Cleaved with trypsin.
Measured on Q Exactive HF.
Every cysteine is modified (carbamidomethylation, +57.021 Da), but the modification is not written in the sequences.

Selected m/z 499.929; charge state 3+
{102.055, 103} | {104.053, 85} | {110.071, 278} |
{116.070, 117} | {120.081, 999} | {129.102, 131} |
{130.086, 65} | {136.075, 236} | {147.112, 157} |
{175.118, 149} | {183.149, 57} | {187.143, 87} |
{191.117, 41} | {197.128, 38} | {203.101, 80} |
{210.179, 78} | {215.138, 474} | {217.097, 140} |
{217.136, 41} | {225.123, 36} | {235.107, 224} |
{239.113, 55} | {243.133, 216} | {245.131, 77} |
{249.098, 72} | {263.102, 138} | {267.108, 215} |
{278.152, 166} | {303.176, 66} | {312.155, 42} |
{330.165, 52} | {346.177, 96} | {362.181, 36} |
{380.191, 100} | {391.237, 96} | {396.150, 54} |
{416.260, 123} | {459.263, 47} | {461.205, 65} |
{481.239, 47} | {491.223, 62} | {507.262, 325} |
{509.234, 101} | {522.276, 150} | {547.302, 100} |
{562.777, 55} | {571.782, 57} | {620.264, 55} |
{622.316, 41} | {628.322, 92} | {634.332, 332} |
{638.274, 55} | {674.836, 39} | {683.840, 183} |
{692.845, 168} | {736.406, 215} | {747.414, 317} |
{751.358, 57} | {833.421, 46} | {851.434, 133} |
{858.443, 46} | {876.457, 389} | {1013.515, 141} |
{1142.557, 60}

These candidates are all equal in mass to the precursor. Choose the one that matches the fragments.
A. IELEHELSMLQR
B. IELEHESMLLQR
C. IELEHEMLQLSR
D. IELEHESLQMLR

Option A, IELEHELSMLQR. b and y ions matched in the spectrum: 16 for A, 14 for B, 12 for C and 13 for D.

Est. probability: 99%
Peaks accounted for:
m/z 175.118: y1
m/z 303.176: y2
m/z 416.260: y3
m/z 547.302: y4
m/z 634.332: y5
m/z 747.414: y6
m/z 876.457: y7
m/z 1013.515: y8
m/z 507.262: y8(2+)
m/z 1142.557: y9
m/z 571.782: y9(2+)
m/z 628.322: y10(2+)
m/z 692.845: y11(2+)
m/z 243.133: b2
m/z 622.316: b5
m/z 751.358: b6
m/z 858.443: y7-18
m/z 562.777: y9-18(2+)
m/z 683.840: y11-18(2+)
m/z 225.123: b2-18
m/z 215.138: a2
m/z 217.136: ML-28 internal
m/z 239.113: EH-28 internal
m/z 245.131: ML internal
m/z 249.098: EH-18 internal
m/z 267.108: EH internal
m/z 312.155: ELS-18 internal
m/z 330.165: ELS internal
m/z 362.181: LEH-18 internal
m/z 380.191: LEH internal
m/z 396.150: EHE internal
m/z 461.205: ELSM internal
m/z 509.234: ELEH internal
m/z 102.055: immonium E
m/z 104.053: immonium M
m/z 110.071: immonium H